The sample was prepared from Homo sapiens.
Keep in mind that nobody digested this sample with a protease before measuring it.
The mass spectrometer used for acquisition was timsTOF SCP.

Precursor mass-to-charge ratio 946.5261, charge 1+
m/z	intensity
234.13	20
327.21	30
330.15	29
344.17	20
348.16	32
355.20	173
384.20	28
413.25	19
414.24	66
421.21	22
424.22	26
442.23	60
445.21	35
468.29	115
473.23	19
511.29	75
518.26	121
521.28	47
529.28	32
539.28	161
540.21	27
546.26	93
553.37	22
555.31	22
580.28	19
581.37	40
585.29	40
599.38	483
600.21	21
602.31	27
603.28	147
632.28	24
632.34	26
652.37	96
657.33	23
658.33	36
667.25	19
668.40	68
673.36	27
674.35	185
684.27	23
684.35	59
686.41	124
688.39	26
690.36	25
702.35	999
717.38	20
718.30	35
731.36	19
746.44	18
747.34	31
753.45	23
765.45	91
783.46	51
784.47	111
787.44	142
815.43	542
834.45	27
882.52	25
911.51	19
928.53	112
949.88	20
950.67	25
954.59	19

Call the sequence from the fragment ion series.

The precursor ion (m/z 946.5261, charge 1+) has a neutral mass of 945.519 Da.

From the C-terminus, the y series, with water plus one proton (19.018) as its origin:
y? 599.38: +580.36 = a gap of unknown composition
y? 686.41: +87.03 = S
y? 783.46: +97.05 = P
From the last y ion up to MH+: 163.07 = Y

b-ion ladder, read starting at the N-terminus, from a single proton (1.007):
b? 348.16: +347.15 = a gap of unknown composition
b? 445.21: +97.05 = P
b? 546.26: +101.05 = T
b? 603.28: +57.02 = G
b? 702.35: +99.07 = V
b? 815.43: +113.08 = L/I
Last b ion to whole peptide (MH+, less water): 113.09 = L/I

Matched to YPSPTGVLI, 945.517 Da calc. Caveat: nothing in these steps tells L from I.

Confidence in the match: 99%
Identified fragments: y6 (599.38); y7 (686.41); y8 (783.46); b3 (348.16); b4 (445.21); b5 (546.26); b6 (603.28); b7 (702.35); b8 (815.43); y6-H2O (581.37); y7-H2O (668.40); y8-H2O (765.45); a5 (518.26); a7 (674.35); a8 (787.44); p-H2O (928.53); int(PTGV) (355.20); int(PTGVL) (468.29); int(PSPTGV) (539.28)